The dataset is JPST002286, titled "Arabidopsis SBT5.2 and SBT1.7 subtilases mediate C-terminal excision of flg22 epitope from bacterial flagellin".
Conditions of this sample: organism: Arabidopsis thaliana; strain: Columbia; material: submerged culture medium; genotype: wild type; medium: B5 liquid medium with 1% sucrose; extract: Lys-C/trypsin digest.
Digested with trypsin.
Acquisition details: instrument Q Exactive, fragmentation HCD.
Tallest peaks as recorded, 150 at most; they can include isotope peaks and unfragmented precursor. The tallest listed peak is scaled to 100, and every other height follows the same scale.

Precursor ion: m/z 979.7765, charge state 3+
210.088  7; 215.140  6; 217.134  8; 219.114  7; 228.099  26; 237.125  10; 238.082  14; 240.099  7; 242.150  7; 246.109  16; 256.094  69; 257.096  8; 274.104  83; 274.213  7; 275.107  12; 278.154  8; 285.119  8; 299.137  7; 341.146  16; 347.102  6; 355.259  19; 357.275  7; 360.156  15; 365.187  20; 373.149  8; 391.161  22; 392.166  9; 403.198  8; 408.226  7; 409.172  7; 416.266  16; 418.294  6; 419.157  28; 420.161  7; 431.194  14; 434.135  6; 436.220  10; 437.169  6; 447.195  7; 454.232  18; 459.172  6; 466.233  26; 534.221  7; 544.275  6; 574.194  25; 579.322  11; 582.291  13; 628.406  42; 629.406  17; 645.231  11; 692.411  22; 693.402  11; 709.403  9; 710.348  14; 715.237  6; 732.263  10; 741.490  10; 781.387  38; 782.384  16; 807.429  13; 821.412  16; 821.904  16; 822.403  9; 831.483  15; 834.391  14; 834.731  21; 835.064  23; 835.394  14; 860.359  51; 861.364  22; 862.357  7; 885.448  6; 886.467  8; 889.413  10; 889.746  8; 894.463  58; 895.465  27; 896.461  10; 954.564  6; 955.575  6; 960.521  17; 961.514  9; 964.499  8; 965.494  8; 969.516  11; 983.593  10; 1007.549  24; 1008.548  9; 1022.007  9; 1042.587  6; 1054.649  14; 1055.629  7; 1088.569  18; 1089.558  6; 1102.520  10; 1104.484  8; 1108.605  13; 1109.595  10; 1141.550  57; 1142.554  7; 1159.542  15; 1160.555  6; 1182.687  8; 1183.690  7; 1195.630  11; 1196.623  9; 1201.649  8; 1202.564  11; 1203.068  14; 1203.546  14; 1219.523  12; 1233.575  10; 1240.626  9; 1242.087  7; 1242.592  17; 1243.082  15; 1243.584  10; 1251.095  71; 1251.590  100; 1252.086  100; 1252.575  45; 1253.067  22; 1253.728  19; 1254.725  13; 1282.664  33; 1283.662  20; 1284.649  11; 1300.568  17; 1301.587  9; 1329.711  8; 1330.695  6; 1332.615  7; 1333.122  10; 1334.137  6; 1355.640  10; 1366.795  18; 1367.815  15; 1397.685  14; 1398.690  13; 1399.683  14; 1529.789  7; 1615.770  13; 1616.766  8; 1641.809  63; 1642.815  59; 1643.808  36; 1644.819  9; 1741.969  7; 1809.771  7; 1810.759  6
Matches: {"DGTYPSNC(+57.02)DASKPFDSSTISDLLTSMK": "99%"}
Modifications: carbamidomethylation on C8
Chemical formula: C123H193N31O48S2
Monoisotopic mass: 2936.3056 Da
Mass error: +0.7 ppm
Share of listed intensity explained: 49%
Cleavages seen: 19 of 26
Source protein: Ribonuclease 1 (RNS1, P42813)
Residues: 73-99
Neutral mass: 2936.308 Da
Residues the ladder does not order: D1-T3, S6-C8, A10-S11, P13-F14, M26-K27
Assigned peaks: 215.140 = int(TI), 246.109 = a3, 256.094 = b3-H2O, 257.096 = b3-H2O iso1, 274.104 = b3, 275.107 = b3 iso1, 278.154 = y2, 299.137 = int(PSN), 347.102 = int(C(+57.02)DA), 360.156 = int(PFD), 365.187 = y3, 409.172 = a4, 419.157 = b4-H2O, 420.161 = b4-H2O iso1, 434.135 = int(C(+57.02)DAS), 437.169 = b4, 466.233 = y4, 534.221 = b5, 574.194 = int(PSNC(+57.02)D), 579.322 = y5, 645.231 = int(PSNC(+57.02)DA), 692.411 = y6, 807.429 = y7, 821.412 = y15++, 885.448 = y16++, 894.463 = y8, 895.465 = y8 iso1, 896.461 = y8 iso2, 964.499 = y18++, 1007.549 = y9, 1008.548 = y9 iso1, 1022.007 = y19++, 1108.605 = y10, 1195.630 = y11, 1196.623 = y11 iso1, 1202.564 = y22++, 1203.068 = y22++ iso1, 1242.087 = y23-H2O++, 1242.592 = y23-NH3++, 1251.095 = y23++, 1251.590 = y23++ iso1, 1252.086 = y23++ iso2, 1282.664 = y12, 1283.662 = y12 iso1, 1332.615 = y24++, 1333.122 = y24++ iso1, 1397.685 = y13, 1398.690 = y13 iso1, 1399.683 = y13 iso2, 1641.809 = y15, 1642.815 = y15 iso1, 1643.808 = y15 iso2, 1644.819 = y15 iso3